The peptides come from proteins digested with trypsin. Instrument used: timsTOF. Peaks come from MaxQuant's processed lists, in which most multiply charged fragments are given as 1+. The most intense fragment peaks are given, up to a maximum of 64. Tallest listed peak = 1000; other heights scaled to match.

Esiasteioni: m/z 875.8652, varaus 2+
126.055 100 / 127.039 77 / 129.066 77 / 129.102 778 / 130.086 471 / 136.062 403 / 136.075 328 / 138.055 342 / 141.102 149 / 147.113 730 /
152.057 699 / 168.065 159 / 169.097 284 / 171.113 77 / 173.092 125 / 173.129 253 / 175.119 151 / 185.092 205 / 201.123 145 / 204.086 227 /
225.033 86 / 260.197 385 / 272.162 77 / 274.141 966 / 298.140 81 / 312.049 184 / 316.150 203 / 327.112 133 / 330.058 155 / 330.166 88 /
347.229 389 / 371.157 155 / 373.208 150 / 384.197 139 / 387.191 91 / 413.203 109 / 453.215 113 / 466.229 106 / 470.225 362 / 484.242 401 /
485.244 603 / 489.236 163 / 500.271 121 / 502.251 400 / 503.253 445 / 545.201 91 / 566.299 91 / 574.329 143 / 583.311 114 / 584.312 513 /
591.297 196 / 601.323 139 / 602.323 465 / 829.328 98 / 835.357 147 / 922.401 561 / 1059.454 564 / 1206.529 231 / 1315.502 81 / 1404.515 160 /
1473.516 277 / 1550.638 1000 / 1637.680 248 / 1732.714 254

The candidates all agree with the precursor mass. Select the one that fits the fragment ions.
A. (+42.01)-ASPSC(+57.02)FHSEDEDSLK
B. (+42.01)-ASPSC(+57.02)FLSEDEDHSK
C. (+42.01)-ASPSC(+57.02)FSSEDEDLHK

It's A: (+42.01)-ASPSC(+57.02)FHSEDEDSLK.

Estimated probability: 99%
Assigned peaks:
mz,ion
147.113,y1
260.197,y2
347.229,y3
591.297,y5
835.357,y7
922.401,y8
1059.454,y9
1206.529,y10
1550.638,y13
1637.680,y14
298.140,b3
545.201,b5
829.328,b7
1404.515,b12
129.102,y1-H2O
130.086,y1-NH3
1473.516,b13-H2O
173.092,a2
316.150,internal DSL